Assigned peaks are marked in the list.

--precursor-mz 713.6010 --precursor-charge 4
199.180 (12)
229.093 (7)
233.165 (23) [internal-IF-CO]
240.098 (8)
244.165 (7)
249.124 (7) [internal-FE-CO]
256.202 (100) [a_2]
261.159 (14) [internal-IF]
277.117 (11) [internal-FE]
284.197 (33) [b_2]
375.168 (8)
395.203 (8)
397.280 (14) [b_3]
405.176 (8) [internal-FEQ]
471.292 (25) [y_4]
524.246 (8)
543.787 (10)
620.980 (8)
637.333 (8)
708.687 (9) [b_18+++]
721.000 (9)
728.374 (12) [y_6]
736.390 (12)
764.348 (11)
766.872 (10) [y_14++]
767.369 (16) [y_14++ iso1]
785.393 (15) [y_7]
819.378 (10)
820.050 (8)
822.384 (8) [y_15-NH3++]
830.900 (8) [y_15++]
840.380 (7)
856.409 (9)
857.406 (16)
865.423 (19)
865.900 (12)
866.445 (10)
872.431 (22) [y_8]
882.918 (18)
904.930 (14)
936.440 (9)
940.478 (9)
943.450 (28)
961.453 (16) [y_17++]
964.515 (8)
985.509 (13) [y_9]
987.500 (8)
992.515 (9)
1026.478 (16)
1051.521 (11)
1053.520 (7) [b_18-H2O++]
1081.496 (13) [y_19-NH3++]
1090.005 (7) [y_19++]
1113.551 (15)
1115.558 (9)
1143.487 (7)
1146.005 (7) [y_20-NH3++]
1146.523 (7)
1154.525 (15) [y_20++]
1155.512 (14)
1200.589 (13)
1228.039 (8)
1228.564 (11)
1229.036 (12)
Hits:
1. (cam)-IIIFEQENFQGHSHELSGPC(cam)PNLK, 0.65
Observed mass: 2850.375 Da

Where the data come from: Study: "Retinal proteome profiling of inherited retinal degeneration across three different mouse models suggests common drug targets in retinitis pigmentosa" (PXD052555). The sample originates from Mus musculus. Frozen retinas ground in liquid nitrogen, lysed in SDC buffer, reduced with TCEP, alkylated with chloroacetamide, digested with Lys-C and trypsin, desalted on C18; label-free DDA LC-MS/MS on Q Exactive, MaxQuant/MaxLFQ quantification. Digest: trypsin. The peptide ions were fragmented by HCD; the mass spectrometer was Q Exactive.